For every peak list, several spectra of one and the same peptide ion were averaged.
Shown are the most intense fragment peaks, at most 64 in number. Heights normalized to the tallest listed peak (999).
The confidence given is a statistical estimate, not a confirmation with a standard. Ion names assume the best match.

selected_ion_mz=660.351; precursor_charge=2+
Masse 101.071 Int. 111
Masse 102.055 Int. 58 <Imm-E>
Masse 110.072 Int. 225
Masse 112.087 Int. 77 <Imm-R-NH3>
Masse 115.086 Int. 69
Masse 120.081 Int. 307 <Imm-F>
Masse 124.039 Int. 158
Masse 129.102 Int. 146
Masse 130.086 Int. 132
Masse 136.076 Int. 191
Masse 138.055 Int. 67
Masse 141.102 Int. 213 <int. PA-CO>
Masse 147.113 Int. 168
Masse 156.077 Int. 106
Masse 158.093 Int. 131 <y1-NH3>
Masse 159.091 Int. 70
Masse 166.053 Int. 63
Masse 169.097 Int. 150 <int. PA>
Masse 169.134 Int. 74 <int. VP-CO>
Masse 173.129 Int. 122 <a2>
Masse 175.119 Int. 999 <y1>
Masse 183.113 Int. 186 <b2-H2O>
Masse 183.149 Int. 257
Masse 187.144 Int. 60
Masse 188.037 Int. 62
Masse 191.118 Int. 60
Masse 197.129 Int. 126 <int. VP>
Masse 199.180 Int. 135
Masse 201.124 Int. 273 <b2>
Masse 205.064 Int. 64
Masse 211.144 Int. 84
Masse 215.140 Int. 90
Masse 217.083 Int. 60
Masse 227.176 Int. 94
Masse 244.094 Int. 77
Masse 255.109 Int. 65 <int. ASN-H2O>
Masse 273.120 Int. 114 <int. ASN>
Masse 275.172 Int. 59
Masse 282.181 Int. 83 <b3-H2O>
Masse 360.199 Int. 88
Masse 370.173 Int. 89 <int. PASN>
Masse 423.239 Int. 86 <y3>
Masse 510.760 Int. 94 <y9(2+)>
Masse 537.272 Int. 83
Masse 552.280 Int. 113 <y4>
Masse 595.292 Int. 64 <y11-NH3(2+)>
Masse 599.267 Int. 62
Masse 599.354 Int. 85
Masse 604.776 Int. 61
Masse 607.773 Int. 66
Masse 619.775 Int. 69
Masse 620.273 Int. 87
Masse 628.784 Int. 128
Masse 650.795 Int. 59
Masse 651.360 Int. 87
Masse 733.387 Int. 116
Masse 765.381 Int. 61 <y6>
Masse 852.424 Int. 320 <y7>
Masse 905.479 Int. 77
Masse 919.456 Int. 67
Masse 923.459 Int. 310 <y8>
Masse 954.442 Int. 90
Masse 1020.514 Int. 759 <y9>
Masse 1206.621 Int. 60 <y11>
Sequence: ISVPASNVETFR
Posterior probability: 99%
PTMs: none
Calculated monoisotopic mass: 1318.6881 Da
Bonds covered: 9 of 11
Protein match: tRNA uridine(34) hydroxylase (trhO, P24188)
Protein's organism: Escherichia coli
Order taken from the database: N7-V8, T10-F11

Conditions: Sample species: Escherichia coli. For these spectra the fragmentation method was HCD.